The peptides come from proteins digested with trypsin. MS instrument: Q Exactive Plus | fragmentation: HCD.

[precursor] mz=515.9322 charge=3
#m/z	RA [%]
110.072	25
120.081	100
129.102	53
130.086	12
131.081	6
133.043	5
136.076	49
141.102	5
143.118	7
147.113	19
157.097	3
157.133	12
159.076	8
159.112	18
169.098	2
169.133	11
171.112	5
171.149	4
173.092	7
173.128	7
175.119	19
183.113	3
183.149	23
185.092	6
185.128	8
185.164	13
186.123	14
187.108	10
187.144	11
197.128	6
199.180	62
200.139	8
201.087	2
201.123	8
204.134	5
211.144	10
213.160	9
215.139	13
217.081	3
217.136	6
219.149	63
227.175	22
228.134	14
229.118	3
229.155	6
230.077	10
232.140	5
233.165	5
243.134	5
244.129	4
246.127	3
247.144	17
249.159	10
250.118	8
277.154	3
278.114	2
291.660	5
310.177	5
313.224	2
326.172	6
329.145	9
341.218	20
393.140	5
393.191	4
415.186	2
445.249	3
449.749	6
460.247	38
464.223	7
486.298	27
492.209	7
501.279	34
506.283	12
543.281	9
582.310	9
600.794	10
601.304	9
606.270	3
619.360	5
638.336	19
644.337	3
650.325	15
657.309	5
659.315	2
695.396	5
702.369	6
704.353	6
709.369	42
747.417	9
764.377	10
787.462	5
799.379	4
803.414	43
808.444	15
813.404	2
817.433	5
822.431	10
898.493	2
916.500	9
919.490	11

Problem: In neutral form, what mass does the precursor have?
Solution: Take the m/z, subtract 1.00728, multiply what remains by 3, and you get 1544.775 Da.

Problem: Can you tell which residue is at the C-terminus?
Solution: R, arginine.

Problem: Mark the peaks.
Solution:
ion	m/z
y1	175.12
y4	501.28
y5	638.34
y6	709.37
y7	808.44
y9(2+)	543.28
y10(2+)	600.79
y11(2+)	650.33
b2	247.14
a2	219.15
int(VDN)	329.15
int(DNY)	393.14
int(HPTQ)	464.22
int(VDNY)	492.21
immonium H	110.07
immonium F	120.08
immonium Y	136.08

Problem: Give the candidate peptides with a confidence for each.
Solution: FVVDNYVAHPTQR
How sure: confident

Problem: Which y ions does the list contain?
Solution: y1, y4, y5, y6, y7, y9, y10 and y11.

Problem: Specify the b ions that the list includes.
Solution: b2.

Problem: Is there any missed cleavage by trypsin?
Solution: None present.

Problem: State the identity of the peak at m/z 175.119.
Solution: m/z 175.119 is y1: the last residue (R), charge 1+.